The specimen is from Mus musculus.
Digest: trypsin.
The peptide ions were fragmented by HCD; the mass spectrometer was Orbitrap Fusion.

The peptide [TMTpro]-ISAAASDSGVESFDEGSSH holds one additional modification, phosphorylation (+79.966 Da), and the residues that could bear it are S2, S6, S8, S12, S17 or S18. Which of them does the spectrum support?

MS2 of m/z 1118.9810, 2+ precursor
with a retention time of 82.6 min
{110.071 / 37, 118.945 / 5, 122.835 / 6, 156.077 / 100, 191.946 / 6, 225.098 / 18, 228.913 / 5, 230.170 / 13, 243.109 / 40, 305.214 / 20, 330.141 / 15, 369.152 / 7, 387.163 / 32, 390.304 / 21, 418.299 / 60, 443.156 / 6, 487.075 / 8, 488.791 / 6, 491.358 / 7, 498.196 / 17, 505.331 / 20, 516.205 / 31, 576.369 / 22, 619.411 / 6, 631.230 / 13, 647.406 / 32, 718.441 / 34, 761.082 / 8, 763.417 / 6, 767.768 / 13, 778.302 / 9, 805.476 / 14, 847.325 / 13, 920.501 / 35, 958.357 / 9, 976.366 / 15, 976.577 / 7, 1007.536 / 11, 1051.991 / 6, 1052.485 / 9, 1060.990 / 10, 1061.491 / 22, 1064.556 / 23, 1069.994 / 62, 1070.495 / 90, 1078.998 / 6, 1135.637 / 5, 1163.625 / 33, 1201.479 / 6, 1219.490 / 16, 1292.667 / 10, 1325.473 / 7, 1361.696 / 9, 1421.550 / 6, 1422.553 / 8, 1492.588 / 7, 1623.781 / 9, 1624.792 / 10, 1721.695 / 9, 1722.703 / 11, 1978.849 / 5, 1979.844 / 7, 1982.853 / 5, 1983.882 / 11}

Localized to S12: [TMTpro]-ISAAASDSGVES[Phospho]FDEGSSH. S12 fits b8 at 1007.536, b9 at 1064.556 and b10 at 1163.625; the alternative, S8, fails to. The fragment evidence, y3 at 330.141, y4 at 387.163 and y5 at 516.205, agrees with S12 but not with S17. Placement on S12 fits b7 at 920.501, b9 at 1064.556 and b10 at 1163.625; placement on S6 does not.

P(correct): 99%
Explained peaks: 156.077 (y1), 1070.495 (prec-H3PO4^2 M+1), 1069.994 (prec-H3PO4^2), 418.299 (b1), 243.109 (y2), 110.071 (Imm-H), 920.501 (b7), 718.441 (b5), 1163.625 (b10), 647.406 (b4), 387.163 (y4), 516.205 (y5), 1064.556 (b9), 576.369 (b3), 390.304 (a1), 305.214 (intact tag), 505.331 (b2), 225.098 (y2-H2O), 498.196 (y5-H2O), 1219.490 (y12-H3PO4), 330.141 (y3), 976.366 (y9-H3PO4), 805.476 (b6), 631.230 (y6), 847.325 (y8-H3PO4), 1722.703 (y18-H3PO4 M+1), 1007.536 (b8), 1292.667 (b11), 1624.792 (b14-H3PO4 M+1), 778.302 (y7), 1721.695 (y18-H3PO4), 1623.781 (b14-H3PO4), 1361.696 (b12-H3PO4), 1422.553 (y14-H3PO4 M+1), 1492.588 (y15-H3PO4), 369.152 (y4-H2O), 1421.550 (y14-H3PO4), 619.411 (a4)